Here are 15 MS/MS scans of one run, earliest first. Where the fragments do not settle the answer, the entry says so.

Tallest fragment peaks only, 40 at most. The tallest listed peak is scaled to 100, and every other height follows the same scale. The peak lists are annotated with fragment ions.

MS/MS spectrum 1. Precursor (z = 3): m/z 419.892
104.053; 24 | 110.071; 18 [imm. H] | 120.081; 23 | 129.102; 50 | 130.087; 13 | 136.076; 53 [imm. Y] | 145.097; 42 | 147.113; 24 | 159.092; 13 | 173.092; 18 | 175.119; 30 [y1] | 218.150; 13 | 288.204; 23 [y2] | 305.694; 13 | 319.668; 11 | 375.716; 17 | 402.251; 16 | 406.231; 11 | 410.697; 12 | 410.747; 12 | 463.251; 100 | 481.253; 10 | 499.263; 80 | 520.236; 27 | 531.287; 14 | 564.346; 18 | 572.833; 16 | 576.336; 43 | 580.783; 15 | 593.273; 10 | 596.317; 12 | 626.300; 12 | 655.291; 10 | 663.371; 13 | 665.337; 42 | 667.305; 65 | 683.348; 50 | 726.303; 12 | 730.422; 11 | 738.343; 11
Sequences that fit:
1. YPTHKVEDIR, probability 60%
2. other, probability 40%
Likely co-fragmented peptide: AGRVDPSLGSTAK (3+, m/z 420.23): y1 at 147.113, y2 at 218.150, y4 at 406.231, y5 at 463.251, b5 at 499.263, y6 at 576.336, b6 at 596.317, y7 at 663.371, b7 at 683.348

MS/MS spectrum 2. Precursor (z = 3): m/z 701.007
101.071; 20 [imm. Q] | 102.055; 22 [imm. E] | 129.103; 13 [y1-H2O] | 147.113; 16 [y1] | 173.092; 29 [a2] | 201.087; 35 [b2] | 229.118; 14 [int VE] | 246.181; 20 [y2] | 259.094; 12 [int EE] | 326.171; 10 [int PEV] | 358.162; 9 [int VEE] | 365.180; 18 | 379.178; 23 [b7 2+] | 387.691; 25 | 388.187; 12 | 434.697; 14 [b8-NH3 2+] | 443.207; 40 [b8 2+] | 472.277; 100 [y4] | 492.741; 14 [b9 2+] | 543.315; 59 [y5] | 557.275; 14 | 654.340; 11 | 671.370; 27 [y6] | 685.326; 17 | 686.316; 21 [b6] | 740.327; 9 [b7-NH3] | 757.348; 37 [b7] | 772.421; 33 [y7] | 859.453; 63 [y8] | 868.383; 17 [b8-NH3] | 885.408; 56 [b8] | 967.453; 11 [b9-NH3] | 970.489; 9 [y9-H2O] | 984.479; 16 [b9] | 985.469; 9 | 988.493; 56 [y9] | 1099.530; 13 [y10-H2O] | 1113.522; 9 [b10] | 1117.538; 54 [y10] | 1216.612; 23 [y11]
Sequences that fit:
1. AEEKNNAQVEESTQAPEVK, probability 99%
Monoisotopic mass: 2099.9971 Da
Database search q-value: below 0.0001

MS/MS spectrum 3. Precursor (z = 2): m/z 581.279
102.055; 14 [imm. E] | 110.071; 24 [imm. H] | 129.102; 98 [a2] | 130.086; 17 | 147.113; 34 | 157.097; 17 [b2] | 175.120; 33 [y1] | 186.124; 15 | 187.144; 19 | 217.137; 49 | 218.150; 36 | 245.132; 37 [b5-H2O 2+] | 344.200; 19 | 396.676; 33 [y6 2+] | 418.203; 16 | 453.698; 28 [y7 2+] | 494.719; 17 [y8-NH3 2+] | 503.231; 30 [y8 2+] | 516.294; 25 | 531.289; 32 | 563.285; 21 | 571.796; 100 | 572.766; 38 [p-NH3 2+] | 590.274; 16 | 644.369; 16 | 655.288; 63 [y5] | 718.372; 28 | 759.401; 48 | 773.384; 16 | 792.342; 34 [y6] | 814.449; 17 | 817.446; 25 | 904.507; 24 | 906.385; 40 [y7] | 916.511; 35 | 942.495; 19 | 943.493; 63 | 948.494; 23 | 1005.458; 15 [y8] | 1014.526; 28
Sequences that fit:
1. GVVNHGMYER, probability 99%
Monoisotopic mass: 1160.5397 Da
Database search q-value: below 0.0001
Likely co-fragmented peptide: ESGKDIIQDR (2+, m/z 580.80): y3 at 418.203, y4 at 531.289, y5 at 644.369, y6 at 759.401

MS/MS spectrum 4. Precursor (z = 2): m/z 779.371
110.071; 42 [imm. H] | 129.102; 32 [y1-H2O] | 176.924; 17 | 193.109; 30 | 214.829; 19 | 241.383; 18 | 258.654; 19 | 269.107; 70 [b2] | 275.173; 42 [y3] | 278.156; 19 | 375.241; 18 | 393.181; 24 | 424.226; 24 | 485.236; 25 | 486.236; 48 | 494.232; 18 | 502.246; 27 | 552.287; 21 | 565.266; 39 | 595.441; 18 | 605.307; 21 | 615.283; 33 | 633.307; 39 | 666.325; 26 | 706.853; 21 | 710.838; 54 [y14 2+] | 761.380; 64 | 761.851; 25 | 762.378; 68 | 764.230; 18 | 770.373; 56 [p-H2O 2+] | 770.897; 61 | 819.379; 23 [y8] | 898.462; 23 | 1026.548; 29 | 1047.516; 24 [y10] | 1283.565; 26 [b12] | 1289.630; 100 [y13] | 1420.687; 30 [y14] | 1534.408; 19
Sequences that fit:
1. HMGGKDLSDQVDGAK, probability 90%
Monoisotopic mass: 1556.7253 Da
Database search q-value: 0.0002

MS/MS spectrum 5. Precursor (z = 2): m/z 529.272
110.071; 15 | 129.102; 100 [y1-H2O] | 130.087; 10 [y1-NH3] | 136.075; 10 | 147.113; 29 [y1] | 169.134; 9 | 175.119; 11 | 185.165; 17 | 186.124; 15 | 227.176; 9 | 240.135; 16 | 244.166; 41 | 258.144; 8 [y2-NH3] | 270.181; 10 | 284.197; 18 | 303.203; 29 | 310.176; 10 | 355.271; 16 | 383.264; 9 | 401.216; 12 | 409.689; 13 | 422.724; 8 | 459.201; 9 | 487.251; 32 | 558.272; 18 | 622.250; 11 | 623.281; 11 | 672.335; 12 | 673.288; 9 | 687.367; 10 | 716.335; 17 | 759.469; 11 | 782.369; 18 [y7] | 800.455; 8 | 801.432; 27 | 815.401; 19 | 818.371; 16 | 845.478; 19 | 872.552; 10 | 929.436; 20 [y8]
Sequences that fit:
1. KFASDFSQK, probability 90%
Monoisotopic mass: 1056.5240 Da
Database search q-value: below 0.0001

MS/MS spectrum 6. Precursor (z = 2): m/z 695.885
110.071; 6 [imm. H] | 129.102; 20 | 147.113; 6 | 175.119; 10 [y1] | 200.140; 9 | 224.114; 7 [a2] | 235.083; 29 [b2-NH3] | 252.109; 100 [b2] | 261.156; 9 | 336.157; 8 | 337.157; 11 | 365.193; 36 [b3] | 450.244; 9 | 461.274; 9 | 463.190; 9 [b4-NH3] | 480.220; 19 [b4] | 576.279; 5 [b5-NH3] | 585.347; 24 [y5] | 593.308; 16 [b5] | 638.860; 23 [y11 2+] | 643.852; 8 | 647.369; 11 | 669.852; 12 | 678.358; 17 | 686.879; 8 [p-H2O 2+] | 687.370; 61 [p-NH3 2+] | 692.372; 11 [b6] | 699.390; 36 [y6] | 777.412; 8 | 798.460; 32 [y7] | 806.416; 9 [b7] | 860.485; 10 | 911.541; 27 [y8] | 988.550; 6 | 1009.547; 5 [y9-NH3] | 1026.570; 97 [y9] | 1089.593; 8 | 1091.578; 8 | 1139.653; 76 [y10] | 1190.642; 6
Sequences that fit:
1. NHIDLVNPANKR, probability 99%
Monoisotopic mass: 1389.7477 Da
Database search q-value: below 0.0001
Likely co-fragmented peptide: STNTQNVSVSINK (2+, m/z 696.36): y1 at 147.113, y2 at 261.156, y4 at 461.274, y6 at 647.369, y8 at 860.485, y10 at 1089.593

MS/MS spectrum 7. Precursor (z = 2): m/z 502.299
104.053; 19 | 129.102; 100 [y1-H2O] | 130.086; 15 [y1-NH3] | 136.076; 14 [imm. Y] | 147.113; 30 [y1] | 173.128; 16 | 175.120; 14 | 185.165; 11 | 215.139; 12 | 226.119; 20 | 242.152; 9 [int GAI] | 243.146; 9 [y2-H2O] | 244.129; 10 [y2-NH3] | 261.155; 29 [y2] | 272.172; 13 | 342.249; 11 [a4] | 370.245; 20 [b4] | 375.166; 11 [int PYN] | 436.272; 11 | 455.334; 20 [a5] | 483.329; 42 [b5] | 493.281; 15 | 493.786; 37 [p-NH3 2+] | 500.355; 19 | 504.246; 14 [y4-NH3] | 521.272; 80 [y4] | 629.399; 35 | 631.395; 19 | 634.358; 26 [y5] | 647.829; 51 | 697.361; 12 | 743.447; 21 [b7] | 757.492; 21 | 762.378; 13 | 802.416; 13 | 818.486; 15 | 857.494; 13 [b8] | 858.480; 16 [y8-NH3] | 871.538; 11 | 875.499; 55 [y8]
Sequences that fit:
1. KGAILPYNK, probability 90%
Monoisotopic mass: 1002.5862 Da
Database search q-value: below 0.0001

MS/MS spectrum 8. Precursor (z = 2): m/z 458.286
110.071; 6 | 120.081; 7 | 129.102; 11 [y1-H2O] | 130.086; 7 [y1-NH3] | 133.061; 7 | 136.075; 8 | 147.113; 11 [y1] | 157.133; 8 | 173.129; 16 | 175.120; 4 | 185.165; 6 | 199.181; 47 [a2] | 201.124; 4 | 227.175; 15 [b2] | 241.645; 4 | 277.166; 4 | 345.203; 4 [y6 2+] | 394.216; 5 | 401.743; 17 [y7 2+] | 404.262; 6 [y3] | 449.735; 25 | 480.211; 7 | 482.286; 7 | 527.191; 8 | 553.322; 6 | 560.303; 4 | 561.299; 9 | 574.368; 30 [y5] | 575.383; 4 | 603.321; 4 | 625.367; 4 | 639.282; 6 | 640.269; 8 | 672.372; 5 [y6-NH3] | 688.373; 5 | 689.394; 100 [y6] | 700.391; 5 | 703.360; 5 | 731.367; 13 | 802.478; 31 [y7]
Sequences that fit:
1. ILDGITRK, probability 99%
Monoisotopic mass: 914.5549 Da
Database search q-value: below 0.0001

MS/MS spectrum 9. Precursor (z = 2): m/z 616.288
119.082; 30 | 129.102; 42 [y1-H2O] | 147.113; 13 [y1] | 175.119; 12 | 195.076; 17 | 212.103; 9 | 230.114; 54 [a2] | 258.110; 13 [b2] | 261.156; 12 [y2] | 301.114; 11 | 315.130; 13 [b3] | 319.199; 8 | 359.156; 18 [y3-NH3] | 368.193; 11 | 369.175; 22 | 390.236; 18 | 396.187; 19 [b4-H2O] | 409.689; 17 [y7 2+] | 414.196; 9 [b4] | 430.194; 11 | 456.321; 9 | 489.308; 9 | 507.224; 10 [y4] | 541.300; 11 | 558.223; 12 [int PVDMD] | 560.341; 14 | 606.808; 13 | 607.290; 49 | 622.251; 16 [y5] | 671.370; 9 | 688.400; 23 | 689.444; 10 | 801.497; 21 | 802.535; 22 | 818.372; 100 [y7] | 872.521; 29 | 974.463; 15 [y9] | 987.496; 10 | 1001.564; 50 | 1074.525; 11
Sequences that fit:
1. QEGVPVDMDNK, probability 99%
Monoisotopic mass: 1230.5551 Da
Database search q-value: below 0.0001
Likely co-fragmented peptide: TQEAIQAVATAK (2+, m/z 615.84): y3 at 319.199, y4 at 390.236, b4 at 430.194, y5 at 489.308, y6 at 560.341, y7 at 688.400, y9 at 872.521, y10 at 1001.564

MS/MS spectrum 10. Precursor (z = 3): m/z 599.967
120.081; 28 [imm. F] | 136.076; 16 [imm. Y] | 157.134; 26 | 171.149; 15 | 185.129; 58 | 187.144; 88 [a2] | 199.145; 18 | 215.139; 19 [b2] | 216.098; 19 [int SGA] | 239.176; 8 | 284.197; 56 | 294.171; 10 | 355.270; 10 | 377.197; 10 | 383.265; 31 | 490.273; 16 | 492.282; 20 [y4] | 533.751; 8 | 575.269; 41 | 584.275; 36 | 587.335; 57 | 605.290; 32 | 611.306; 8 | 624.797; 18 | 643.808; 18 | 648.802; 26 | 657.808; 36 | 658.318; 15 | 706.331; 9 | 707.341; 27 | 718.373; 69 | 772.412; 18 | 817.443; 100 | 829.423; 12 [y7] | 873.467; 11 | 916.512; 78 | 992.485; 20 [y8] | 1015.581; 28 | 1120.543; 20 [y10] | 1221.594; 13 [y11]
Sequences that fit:
1. TISGAFTGAYAEHPFTK, probability 90%
Monoisotopic mass: 1796.8733 Da
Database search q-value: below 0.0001
Likely co-fragmented peptide: ALVVVLDNAASK (2+, m/z 600.36): b2 at 185.129, b3 at 284.197, b4 at 383.265, y6 at 605.290, y7 at 718.373, y8 at 817.443, y9 at 916.512, y10 at 1015.581

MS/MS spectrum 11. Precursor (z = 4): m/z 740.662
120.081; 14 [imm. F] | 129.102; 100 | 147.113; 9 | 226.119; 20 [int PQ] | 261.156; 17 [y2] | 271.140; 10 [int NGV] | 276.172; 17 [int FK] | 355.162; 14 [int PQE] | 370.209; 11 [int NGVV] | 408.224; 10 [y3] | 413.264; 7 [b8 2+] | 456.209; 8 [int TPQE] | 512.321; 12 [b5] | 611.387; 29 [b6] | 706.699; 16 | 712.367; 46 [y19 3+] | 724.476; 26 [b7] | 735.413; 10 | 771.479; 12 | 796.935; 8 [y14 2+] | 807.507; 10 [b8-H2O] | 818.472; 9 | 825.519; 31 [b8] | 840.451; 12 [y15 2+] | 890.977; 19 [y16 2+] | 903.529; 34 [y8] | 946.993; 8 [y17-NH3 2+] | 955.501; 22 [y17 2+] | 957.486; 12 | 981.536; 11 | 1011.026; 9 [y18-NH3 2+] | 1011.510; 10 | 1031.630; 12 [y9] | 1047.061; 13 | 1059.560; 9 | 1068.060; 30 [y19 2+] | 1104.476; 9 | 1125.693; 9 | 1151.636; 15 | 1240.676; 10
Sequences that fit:
1. LKNGVVITPQETSFDDAIKPIATLFKN, probability 90%
Monoisotopic mass: 2958.6066 Da
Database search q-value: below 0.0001
Likely co-fragmented peptide: KSELEEQLLGLYEKFPAVK (3+, m/z 741.08): y1 at 147.113, y7 at 818.472, b8 at 957.486, y8 at 981.536, b11 at 1240.676

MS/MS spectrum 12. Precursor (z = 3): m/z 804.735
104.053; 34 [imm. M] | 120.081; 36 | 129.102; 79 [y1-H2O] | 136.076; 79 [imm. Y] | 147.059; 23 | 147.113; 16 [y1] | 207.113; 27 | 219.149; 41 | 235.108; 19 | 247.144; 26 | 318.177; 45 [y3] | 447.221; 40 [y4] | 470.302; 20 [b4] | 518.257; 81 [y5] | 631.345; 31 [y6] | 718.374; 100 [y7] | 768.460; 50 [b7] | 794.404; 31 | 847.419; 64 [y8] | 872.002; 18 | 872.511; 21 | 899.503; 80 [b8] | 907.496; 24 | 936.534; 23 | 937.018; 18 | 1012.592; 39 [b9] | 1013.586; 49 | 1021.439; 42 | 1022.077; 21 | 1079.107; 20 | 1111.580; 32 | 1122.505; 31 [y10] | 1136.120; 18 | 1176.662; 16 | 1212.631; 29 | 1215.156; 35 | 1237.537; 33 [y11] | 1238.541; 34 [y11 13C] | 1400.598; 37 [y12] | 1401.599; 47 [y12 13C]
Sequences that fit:
1. LKLDIANMIYDTC[+71.0371]ESIAEGNK, probability 90%

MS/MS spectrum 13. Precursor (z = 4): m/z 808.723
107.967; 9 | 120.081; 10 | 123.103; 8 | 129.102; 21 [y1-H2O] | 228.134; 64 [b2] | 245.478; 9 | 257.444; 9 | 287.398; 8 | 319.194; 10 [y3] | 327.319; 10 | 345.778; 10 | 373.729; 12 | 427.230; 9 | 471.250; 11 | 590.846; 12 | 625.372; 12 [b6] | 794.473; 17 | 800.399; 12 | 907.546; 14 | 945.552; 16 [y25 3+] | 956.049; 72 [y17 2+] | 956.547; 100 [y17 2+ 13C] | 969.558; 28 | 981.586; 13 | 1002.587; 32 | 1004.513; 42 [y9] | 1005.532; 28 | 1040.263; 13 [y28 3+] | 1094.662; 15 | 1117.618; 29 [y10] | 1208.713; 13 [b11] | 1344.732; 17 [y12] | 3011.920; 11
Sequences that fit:
1. INVAQVEVNKLIPLVEKNIISEVQLETAK, probability 90%
Monoisotopic mass: 3230.8490 Da
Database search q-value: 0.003

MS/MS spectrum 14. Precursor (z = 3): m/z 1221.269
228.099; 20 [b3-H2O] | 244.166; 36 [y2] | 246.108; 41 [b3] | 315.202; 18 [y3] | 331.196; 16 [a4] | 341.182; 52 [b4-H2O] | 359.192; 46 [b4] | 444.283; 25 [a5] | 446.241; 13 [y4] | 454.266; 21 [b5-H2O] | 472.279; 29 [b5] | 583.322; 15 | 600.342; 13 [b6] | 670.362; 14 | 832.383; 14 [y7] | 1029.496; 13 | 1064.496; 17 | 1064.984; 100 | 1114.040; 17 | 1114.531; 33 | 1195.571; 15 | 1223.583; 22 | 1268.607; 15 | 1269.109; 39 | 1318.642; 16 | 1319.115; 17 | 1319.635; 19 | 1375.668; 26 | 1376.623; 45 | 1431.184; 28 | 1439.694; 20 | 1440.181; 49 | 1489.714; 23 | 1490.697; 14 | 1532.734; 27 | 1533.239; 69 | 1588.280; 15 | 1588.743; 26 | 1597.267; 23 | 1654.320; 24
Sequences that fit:
1. SGTLLQSVQNVFYGLTGAHTNDDLQAVQEEMAPK, probability 60%
2. other, probability 40%

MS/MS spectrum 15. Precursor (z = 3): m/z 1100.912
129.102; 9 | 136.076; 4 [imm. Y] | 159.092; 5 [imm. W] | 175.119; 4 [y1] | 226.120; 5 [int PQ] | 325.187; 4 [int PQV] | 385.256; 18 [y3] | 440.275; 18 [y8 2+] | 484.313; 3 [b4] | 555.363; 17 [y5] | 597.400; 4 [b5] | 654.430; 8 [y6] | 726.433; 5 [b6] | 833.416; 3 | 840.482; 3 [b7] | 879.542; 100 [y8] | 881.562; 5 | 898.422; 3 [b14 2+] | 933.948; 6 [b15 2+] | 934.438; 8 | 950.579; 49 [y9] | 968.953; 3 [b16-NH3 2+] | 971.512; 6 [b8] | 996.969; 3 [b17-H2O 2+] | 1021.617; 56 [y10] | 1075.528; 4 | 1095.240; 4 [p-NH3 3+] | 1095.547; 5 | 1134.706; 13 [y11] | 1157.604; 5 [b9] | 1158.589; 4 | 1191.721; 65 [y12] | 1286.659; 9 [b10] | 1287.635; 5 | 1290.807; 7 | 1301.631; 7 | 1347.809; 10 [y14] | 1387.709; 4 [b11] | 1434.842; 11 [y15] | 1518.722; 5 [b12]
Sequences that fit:
1. LKELLENMWETMYNASGVGLAAPQVGLPLR, probability 99%
Monoisotopic mass: 3299.7046 Da
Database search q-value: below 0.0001

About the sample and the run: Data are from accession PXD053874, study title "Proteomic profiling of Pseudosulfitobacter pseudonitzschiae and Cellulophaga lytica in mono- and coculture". Organisms in this study: Cellulophaga lytica and Pseudosulfitobacter pseudonitzschiae. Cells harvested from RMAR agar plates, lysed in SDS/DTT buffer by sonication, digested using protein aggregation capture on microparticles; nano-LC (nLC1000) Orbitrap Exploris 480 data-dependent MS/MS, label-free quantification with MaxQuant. Protease: trypsin. Instrument: Orbitrap Exploris 480 (fragmentation by HCD).